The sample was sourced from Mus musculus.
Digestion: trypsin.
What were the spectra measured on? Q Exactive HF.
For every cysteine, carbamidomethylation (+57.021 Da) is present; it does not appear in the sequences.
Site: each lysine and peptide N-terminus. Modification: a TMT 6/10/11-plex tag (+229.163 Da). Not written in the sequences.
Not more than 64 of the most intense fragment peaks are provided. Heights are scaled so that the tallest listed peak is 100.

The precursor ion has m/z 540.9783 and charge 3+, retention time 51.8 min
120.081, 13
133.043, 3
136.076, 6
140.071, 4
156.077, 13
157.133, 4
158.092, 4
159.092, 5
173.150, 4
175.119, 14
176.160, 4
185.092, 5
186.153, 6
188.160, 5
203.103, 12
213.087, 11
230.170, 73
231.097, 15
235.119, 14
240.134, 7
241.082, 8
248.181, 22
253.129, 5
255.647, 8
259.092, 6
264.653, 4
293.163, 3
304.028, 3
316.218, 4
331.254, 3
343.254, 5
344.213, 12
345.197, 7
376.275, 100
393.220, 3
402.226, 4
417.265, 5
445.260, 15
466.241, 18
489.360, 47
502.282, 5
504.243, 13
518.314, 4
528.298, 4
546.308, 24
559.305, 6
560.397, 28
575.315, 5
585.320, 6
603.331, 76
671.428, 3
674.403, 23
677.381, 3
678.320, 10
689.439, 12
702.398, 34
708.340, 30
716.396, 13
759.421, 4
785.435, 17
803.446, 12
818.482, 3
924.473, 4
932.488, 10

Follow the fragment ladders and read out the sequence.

Precursor record: m/z 540.9783 | charge 3+ | neutral mass 1619.913 Da.

y ions: C-terminus first, starting mass water plus a proton (19.018):
y1 376.275: +357.257 = K(+229.16)
y2 489.360: +113.085 = L/I
y3 560.397: +71.037 = A
y4 689.439: +129.042 = E
y5 818.482: +129.043 = E
The last y ion falls 802.44 short of MH+, which corresponds to a stretch of undetermined residues

For the b series, read from the N-terminus and start from a proton (1.007):
b1 344.213: +343.206 = N with the terminal +229.16
b2 445.260: +101.047 = T
b3 546.308: +101.048 = T
b4 603.331: +57.023 = G
b5 702.398: +99.067 = V
b6 803.446: +101.048 = T
b7 932.488: +129.042 = E

Matched to NTTGVTEEALK, 1619.914 Da calc. The steps do not tell L from I, so the letters chosen there are not shown by the ladders.

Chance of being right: 99%
Peak identities: 376.275 [y1]; 489.360 [y2]; 560.397 [y3]; 689.439 [y4]; 818.482 [y5]; 344.213 [b1]; 445.260 [b2]; 546.308 [b3]; 603.331 [b4]; 702.398 [b5]; 803.446 [b6]; 932.488 [b7]; 671.428 [y4-H2O]; 528.298 [b3-H2O]; 585.320 [b4-H2O]; 785.435 [b6-H2O]; 316.218 [a1]; 417.265 [a2]; 518.314 [a3]; 674.403 [a5]; 185.092 [TT-H2O internal]; 203.103 [TT internal]; 213.087 [TE-H2O internal]; 231.097 [TE internal]; 241.082 [EE-H2O internal]; 259.092 [EE internal]; 230.170 [intact tag]